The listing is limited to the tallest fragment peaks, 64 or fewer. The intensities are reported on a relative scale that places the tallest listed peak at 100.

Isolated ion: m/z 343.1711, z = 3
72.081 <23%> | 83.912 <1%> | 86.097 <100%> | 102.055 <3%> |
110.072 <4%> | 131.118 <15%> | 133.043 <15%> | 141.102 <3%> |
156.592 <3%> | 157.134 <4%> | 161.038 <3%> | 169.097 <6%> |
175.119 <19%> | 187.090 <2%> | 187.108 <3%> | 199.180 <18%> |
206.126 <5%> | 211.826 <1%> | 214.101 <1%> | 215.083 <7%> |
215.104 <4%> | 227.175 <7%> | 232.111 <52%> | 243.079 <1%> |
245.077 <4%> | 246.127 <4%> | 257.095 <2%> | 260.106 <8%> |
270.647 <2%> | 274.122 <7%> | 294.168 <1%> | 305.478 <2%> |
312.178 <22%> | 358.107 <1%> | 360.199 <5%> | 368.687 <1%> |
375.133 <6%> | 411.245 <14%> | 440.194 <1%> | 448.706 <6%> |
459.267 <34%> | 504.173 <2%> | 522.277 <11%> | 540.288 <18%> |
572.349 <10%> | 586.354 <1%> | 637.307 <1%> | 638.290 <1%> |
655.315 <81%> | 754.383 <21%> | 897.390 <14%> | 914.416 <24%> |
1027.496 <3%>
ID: LC(+57.02)VDEVHR (confidence 99%)
PTMs: carbamidomethylation on C2
Molecular formula: C42H70N14O14S
Calculated mass: 1026.4917 Da
Backbone bonds with an ion: 7 of 7
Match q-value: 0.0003
Neutral mass: 1026.491 Da
Residues whose order the peaks leave open: none
Marked peaks:
175.119 → y(1) +R
312.178 → y(2) +H
156.592 → y(2)++
411.245 → y(3) +V
206.126 → y(3)++
540.288 → y(4) +E
270.647 → y(4)++
655.315 → y(5) +D
754.383 → y(6) +V
914.416 → y(7) +C(+57.02)
305.478 → y(7)+++
274.122 → b(2) +LC(+57.02)
294.168 → y(2)-H2O
522.277 → y(4)-H2O
637.307 → y(5)-H2O
638.290 → y(5)-NH3
368.687 → y(6)-H2O++
897.390 → y(7)-NH3
448.706 → y(7)-H2O++
246.127 → a(2)
1027.496 → parent
187.108 → VD-CO internal
215.104 → VD internal
232.111 → C(+57.02)V-CO internal
245.077 → DE internal
260.106 → C(+57.02)V internal
375.133 → C(+57.02)VD internal
504.173 → C(+57.02)VDE internal
72.081 → imm(V)
86.097 → imm(L/I)
102.055 → imm(E)
110.072 → imm(H)
133.043 → imm(C(cam))

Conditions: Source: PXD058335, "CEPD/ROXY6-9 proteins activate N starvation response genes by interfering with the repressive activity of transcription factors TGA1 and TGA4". Sample source (organism): Arabidopsis thaliana. Roots labeled with 150 µM biotin for 1 h; streptavidin bead enrichment of biotinylated proteins, SDS-PAGE in-gel trypsin digest, C18 StageTip cleanup; nanoLC-MS/MS on Q Exactive HF, DDA top10 HCD. Sample details: strain: Col-0; material: root; treatment: biotin 150 µM, 1 h; extract: streptavidin pull-down of biotinylated proteins. The protease used was trypsin. Acquired on Q Exactive HF. Processing: isotope clusters collapsed and converted to charge 1; other peaks left as measured.